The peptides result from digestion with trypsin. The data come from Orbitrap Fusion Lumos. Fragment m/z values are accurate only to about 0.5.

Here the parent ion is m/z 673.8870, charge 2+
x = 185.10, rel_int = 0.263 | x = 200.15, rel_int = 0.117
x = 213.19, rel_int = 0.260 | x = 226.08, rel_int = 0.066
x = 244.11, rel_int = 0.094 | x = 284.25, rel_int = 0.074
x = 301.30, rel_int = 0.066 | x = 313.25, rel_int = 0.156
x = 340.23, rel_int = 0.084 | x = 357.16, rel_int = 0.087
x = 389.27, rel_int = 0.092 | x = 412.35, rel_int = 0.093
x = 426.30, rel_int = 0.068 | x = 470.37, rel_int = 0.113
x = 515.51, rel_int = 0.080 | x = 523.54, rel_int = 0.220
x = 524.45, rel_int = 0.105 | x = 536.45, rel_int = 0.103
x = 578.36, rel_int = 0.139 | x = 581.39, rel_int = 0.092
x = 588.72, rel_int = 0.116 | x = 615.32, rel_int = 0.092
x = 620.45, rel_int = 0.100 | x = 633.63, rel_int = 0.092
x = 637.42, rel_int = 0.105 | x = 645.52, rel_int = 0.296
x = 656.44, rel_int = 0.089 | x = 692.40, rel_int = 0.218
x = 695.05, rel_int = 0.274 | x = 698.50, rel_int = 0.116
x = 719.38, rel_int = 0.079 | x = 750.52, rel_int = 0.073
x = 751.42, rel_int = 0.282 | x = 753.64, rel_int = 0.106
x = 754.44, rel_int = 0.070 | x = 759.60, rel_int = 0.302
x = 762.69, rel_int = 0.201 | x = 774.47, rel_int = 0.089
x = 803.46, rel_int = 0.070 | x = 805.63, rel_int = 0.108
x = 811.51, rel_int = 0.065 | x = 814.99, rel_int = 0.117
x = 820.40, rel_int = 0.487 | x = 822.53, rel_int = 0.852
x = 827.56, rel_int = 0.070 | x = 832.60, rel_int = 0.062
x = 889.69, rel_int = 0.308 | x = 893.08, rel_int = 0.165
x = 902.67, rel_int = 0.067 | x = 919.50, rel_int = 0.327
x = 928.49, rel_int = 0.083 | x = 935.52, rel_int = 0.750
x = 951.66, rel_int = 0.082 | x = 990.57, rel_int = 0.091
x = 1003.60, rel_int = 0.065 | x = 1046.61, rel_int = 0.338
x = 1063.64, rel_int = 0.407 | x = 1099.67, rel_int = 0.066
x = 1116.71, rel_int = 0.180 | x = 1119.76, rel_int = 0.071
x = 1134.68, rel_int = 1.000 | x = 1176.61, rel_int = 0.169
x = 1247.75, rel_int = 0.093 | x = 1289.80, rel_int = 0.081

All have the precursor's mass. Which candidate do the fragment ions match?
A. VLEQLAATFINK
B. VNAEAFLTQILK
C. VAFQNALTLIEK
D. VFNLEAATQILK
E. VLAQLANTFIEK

Candidate E: VLAQLANTFIEK. Matched b and y fragment ions: 4 for A, 1 for B, 5 for C, 1 for D and 13 for E.

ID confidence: 99%
Matched peaks: 389.27 = y3 | 536.45 = y4 | 637.42 = y5 | 751.42 = y6 | 822.53 = y7 | 935.52 = y8 | 1063.64 = y9 | 1134.68 = y10 | 1247.75 = y11 | 213.19 = b2 | 284.25 = b3 | 412.35 = b4 | 811.51 = b8 | 620.45 = y5-NH3 | 1046.61 = y9-NH3 | 578.36 = b6-H2O | 692.40 = b7-H2O | 185.10 = a2